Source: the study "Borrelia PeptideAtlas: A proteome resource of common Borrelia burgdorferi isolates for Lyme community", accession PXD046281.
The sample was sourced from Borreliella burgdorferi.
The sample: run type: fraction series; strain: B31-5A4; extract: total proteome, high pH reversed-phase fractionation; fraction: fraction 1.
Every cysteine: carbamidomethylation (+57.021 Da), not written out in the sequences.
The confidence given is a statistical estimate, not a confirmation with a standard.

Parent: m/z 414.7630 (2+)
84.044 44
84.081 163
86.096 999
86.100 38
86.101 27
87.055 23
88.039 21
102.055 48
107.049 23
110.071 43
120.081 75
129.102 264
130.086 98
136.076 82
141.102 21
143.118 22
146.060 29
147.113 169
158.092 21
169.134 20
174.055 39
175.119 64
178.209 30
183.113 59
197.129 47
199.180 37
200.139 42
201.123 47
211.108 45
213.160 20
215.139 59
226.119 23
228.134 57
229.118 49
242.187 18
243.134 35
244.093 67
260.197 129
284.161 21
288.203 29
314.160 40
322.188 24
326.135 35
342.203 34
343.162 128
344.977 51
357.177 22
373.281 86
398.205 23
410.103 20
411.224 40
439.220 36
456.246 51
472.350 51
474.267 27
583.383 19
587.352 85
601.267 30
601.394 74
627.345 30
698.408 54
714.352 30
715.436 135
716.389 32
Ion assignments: 147.113 is y1, 260.197 is y2, 373.281 is y3, 601.394 is y5, 715.436 is y7, 228.134 is b3, 343.162 is b4, 456.246 is b5, 129.102 is y1-H2O, 130.086 is y1-NH3, 242.187 is y2-H2O, 698.408 is y7-NH3, 326.135 is b4-NH3, 439.220 is b5-NH3, 143.118 is a2, 200.139 is a3, 201.123 is int N(+0.98)L-CO, 229.118 is int N(+0.98)L, 342.203 is int N(+0.98)LL, 84.081 is immonium K-NH3, 86.096 is immonium L/I
Peptide candidates:
#1 LGGN(+0.98)LLLK (0.99)
Modifications: deamidation on N4
Elemental formula: C38H69N9O11
Theoretical neutral mass: 827.5117 Da
Error: -0.3 ppm
Explained intensity: 63%
Backbone bonds with an ion: 6 of 7
Order not fixed by the main ion series: none